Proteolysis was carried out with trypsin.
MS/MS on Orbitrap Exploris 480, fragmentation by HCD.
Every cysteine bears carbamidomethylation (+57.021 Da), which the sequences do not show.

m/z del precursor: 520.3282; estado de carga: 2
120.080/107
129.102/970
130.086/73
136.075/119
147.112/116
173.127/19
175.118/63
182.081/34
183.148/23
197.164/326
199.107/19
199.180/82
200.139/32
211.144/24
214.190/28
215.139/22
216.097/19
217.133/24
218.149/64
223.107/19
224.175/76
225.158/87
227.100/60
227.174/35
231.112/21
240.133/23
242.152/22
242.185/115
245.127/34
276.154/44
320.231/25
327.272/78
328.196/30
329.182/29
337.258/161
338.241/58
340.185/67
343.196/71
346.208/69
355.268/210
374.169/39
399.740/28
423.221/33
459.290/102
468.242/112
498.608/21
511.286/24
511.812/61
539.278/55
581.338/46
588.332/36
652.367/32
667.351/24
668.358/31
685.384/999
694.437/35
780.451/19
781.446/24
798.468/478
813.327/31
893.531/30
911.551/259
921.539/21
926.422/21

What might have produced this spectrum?
KLLPELQAK
Confidence: 99%

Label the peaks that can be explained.
* 129.102 = y1-H2O
* 130.086 = y1-NH3
* 147.112 = y1
* 183.148 = internal-LP-CO
* 199.107 = internal-PE-CO
* 199.180 = internal-LL-CO
* 200.139 = y2-H2O
* 211.144 = internal-LP
* 214.190 = a2
* 218.149 = y2
* 224.175 = b2-H2O
* 225.158 = b2-NH3
* 227.100 = internal-PE
* 227.174 = internal-LL
* 242.185 = b2
* 327.272 = a3
* 328.196 = y3-H2O
* 329.182 = y3-NH3
* 337.258 = b3-H2O
* 338.241 = b3-NH3
* 340.185 = internal-LPE
* 343.196 = y6 2+
* 346.208 = y3
* 355.268 = b3
* 399.740 = y7 2+
* 459.290 = y4
* 468.242 = internal-PELQ
* 511.812 = prec-NH3 2+
* 539.278 = internal-PELQA
* 588.332 = y5
* 668.358 = y6-NH3
* 685.384 = y6
* 780.451 = y7-H2O
* 781.446 = y7-NH3
* 798.468 = y7
* 911.551 = y8